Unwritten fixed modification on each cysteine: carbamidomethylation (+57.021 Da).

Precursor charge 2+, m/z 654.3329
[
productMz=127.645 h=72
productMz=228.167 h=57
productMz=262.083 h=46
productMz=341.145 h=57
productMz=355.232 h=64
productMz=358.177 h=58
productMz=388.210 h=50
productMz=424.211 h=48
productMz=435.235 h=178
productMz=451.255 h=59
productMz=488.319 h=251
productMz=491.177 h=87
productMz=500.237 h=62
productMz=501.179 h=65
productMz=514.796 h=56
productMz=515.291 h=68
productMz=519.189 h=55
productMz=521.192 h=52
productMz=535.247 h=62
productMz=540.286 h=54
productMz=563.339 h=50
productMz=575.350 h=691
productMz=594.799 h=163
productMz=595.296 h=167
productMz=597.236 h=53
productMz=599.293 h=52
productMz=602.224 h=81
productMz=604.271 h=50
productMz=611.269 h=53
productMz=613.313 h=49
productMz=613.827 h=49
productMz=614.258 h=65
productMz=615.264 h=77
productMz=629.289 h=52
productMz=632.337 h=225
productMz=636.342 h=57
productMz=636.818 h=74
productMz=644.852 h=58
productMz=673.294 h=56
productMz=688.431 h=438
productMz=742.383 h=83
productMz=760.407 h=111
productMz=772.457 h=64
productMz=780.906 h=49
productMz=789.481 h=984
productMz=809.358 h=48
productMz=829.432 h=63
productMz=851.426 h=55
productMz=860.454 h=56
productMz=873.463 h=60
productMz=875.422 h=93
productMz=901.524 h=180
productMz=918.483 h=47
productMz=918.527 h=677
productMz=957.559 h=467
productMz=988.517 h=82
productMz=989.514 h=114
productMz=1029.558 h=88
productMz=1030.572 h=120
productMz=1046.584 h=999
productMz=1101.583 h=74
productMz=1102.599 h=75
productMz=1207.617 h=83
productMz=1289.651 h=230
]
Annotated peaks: [(262.083, "b2"), (451.255, "y8-NH3++"), (488.319, "y4"), (501.179, "b4-H2O"), (514.796, "y9-H2O++"), (519.189, "b4"), (575.350, "y5"), (594.799, "y10-H2O++"), (595.296, "y10-NH3++"), (602.224, "b5-H2O"), (688.431, "y6"), (772.457, "y7-NH3"), (789.481, "y7"), (918.527, "y8"), (1029.558, "y9-NH3"), (1046.584, "y9")]
Likeliest peptide: TCQETLSSLLR
Match confidence: secure
Intensity explained: 54%; Organism: Schizosaccharomyces pombe; Residues whose order the peaks leave open: T1-C2, S8-R11

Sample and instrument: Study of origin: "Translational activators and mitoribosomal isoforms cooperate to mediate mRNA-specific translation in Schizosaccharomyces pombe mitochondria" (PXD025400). The sample is from Schizosaccharomyces pombe 927. Experimental condition: material: mitochondria; extract: anti-cMyc immunoprecipitate. Proteins were subjected to digestion with trypsin. The experiment used timsTOF Pro as its mass spectrometer.